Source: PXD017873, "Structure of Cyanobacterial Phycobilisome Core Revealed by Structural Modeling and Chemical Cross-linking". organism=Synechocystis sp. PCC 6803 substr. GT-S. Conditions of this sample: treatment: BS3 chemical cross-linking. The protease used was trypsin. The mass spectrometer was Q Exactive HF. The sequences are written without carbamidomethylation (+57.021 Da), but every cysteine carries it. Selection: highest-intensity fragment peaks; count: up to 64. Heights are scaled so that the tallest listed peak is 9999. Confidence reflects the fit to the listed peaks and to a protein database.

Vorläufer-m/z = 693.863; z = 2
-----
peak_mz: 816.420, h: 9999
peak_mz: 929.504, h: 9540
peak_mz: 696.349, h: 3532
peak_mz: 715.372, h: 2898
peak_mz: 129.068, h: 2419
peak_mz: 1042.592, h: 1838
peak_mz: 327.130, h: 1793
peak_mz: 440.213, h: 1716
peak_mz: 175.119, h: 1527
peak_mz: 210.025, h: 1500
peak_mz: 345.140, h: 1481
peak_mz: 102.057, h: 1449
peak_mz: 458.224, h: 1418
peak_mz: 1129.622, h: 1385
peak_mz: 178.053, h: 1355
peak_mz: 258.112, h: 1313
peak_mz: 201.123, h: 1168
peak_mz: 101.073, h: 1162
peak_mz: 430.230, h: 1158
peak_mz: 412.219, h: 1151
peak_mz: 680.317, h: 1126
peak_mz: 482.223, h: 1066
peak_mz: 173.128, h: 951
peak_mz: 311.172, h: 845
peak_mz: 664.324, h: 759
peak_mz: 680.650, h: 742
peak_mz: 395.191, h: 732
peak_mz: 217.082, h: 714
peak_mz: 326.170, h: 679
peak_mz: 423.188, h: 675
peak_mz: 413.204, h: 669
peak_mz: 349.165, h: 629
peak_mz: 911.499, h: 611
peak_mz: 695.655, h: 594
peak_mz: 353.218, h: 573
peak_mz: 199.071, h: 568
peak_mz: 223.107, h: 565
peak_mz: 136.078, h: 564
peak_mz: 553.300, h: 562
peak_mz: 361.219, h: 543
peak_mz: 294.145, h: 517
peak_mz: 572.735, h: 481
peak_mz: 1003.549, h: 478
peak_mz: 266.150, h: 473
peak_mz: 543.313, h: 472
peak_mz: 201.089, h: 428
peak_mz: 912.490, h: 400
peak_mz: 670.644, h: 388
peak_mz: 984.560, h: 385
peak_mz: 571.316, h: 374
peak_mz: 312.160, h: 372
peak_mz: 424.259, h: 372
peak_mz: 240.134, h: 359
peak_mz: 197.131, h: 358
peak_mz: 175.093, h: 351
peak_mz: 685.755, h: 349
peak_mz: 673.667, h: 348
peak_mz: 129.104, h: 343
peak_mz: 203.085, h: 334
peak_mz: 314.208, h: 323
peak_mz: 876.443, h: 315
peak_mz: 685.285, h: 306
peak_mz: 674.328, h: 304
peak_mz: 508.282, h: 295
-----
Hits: {"GAESLLTN(-nh3)GSISVR": "70%", "something else": "30%"}
Measured neutral mass: 1385.711 Da
Fragment assignments: 175.119 (y1); 361.219 (y3); 715.372 (y7); 816.420 (y8); 929.504 (y9); 1042.592 (y10); 1129.622 (y11); 129.068 (b2); 258.112 (b3); 345.140 (b4); 458.224 (b5); 911.499 (y9-H2O); 327.130 (b4-H2O); 440.213 (b5-H2O); 553.300 (b6-H2O); 101.073 (a2); 430.230 (a5); 173.128 (internal SL-CO); 199.071 (internal TN(-nh3)); 201.123 (internal SL); 217.082 (internal ES); 314.208 (internal SLL)